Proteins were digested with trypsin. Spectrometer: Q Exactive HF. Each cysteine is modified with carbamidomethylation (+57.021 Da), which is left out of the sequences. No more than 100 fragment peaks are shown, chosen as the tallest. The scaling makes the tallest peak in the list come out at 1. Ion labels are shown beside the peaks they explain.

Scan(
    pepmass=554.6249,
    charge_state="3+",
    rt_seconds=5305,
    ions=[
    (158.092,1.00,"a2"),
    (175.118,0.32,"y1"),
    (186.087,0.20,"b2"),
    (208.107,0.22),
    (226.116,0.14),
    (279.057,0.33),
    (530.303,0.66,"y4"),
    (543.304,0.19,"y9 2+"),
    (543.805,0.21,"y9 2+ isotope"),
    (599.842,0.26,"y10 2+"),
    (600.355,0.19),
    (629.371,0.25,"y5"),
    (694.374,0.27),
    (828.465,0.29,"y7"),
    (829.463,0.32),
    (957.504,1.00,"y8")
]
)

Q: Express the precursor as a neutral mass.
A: Using (m/z − 1.00728) × 3, the mass is 1660.853 Da.

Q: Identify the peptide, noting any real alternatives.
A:
  NAYDIKEAQVNQIR (0.99)

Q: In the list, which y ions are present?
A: y1, y4, y5, y7, y8, y9 and y10.

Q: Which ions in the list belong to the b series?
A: b2.